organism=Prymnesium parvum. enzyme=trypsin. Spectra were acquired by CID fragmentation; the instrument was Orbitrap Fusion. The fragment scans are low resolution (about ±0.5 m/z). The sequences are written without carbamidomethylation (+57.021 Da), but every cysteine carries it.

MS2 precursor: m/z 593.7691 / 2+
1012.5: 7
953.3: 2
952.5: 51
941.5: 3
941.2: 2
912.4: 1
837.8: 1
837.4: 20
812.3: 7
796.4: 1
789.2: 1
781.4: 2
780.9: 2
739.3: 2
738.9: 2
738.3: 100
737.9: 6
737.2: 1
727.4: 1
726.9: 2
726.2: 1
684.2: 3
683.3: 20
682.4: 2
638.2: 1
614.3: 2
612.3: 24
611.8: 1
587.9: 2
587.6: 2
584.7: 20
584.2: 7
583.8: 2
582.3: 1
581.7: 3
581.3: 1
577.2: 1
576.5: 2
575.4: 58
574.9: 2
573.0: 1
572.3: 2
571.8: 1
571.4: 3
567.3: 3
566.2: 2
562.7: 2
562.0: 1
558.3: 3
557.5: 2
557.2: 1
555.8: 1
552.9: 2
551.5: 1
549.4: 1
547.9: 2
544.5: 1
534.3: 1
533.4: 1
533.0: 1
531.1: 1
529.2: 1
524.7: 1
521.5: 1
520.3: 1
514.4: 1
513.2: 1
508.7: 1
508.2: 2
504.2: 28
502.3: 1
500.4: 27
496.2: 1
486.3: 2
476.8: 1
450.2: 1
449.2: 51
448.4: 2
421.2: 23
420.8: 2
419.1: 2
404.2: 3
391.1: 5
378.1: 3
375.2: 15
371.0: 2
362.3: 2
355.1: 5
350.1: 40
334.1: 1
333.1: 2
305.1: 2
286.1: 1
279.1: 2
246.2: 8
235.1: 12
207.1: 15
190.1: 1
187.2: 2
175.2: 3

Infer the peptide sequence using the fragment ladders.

The precursor, m/z 593.7691 with charge state 2+, has neutral mass 1185.524 Da.

From a start of water plus a proton (19.018), the y ions read from the C-terminal end:
y1 175.2: +156.2 = R
y2 246.2: +71.0 = A
y3 375.2: +129.0 = E
y4 504.2: +129.0 = E
y5 575.4: +71.2 = A
y6 738.3: +162.9 = Y
y7 837.4: +99.1 = V
y8 952.5: +115.1 = D
Step from the final y ion to the whole peptide (MH+): 234.0 = a gap (could be A + Y, or F + S, or H + P, or M(+15.99) + S, in either order)

The b series goes from the N-terminus, and its starting value is a proton (1.007):
b2 235.1: +234.1 = a gap (could be A + Y, or F + S, or H + P, or M(+15.99) + S, in either order)
b3 350.1: +115.0 = D
b4 449.2: +99.1 = V
b5 612.3: +163.1 = Y
b6 683.3: +71.0 = A
b7 812.3: +129.0 = E
b8 941.5: +129.2 = E
b9 1012.5: +71.0 = A
Spacing between the final b ion and MH+ minus water: 156.0 = R

These singly charged ions give only part of the sequence: [234.1 Da]DVYAEEAR.

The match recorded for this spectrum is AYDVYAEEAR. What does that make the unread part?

234.1 = AY (calculated 234.100)
Calculated mass 1185.530 Da; observed 1185.524 Da.

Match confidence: 99%
Labelled peaks: 175.2 = y1 | 246.2 = y2 | 375.2 = y3 | 504.2 = y4 | 575.4 = y5 | 738.3 = y6 | 837.4 = y7 | 952.5 = y8 | 235.1 = b2 | 350.1 = b3 | 449.2 = b4 | 612.3 = b5 | 683.3 = b6 | 812.3 = b7 | 941.5 = b8 | 1012.5 = b9 | 207.1 = a2 | 421.2 = a4 | 584.7 = p-H2O²⁺ | 450.2 = b4 iso1 | 576.5 = y5 iso1 | 684.2 = b6 iso1